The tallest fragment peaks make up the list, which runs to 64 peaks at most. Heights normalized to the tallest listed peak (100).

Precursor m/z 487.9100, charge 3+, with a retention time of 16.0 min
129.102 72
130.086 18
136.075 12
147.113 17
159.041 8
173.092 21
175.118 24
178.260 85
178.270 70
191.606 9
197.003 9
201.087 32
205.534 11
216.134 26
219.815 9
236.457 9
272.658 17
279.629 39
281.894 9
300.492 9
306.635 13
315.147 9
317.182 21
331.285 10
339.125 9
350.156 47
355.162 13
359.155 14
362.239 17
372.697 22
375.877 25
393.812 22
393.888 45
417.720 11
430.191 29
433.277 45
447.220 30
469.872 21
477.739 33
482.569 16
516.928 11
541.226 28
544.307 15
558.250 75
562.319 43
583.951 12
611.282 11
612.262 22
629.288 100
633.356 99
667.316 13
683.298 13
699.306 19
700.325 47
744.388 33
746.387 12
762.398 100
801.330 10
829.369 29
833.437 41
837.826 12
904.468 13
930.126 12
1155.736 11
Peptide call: KDDAQAAEAEASKK
Conf.: almost certain, 99%
Formula: C59H100N18O25; Explained intensity: 63%; Bonds covered: 11 of 13; Source protein: Neuromodulin (GAP43, A0A8I5N5I7); Neutral mass: 1460.708 Da; Order taken from the database: S12-K13
Ion assignments: y1-H2O at 129.102 | y1-NH3 at 130.086 | y1 at 147.113 | AE-CO internal at 173.092 | AE internal at 201.087 | a2 at 216.134 | y5-H2O++ at 272.658 | b5++ at 279.629 | b6-NH3++ at 306.635 | b6++ at 315.147 | y6++ at 317.182 | b3 at 359.155 | y3 at 362.239 | y7-H2O++ at 372.697 | b4 at 430.191 | y4 at 433.277 | b5-NH3 at 541.226 | y5-H2O at 544.307 | b5 at 558.250 | y5 at 562.319 | b6-H2O at 611.282 | b6-NH3 at 612.262 | b6 at 629.288 | y6 at 633.356 | y13++ at 667.316 | b7-NH3 at 683.298 | b7 at 700.325 | y7-H2O at 744.388 | y7 at 762.398 | b8 at 829.369 | y8 at 833.437 | y9 at 904.468

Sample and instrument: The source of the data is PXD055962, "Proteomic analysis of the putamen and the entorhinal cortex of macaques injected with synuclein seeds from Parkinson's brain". The sample: organism: Papio (baboon). The proteins underwent trypsin digestion. Instrument = Orbitrap Fusion Lumos; fragmentation = HCD.